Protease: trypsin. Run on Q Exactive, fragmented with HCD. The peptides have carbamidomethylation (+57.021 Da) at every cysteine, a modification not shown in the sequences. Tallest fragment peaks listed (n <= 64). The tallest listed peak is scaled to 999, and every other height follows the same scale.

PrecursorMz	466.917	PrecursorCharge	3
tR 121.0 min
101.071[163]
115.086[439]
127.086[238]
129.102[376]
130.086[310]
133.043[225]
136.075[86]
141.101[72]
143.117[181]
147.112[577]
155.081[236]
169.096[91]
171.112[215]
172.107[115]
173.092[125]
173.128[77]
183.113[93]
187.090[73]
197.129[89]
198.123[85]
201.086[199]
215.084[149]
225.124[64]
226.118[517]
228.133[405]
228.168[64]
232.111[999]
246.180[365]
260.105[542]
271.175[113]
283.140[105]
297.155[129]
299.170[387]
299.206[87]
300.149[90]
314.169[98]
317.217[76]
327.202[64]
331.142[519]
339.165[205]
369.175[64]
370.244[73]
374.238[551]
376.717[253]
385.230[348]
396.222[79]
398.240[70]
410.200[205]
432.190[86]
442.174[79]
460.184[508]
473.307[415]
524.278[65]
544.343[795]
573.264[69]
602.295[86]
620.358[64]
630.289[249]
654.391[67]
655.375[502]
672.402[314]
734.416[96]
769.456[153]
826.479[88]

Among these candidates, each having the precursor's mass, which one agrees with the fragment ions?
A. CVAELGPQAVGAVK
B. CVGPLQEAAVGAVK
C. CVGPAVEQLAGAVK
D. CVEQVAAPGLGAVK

The peptide is CVAELGPQAVGAVK (A).

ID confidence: near certain
Labelled peaks:
101.07  imm Q
127.09  internal GP-CO
129.10  y1-H2O
130.09  y1-NH3
133.04  a1
143.12  internal VA-CO
147.11  y1
155.08  internal GP
171.11  internal VA
173.09  internal AE-CO
198.12  internal PQ-CO
201.09  internal AE
226.12  internal PQ
228.13  internal AVG
228.17  y2-H2O
232.11  a2
246.18  y2
260.11  b2
283.14  internal GPQ
297.16  internal PQA
299.17  internal QAV
299.21  y3-H2O
314.17  internal AEL
317.22  y3
327.20  internal VGAV
331.14  b3
374.24  y4
376.72  y8-NH3++
385.23  y8++
396.22  internal LGPQ
432.19  a4
442.17  b4-H2O
460.18  b4
473.31  y5
524.28  internal PQAVGA
544.34  y6
573.26  b5
602.30  a6
630.29  b6
655.38  y7-NH3
672.40  y7
769.46  y8
826.48  y9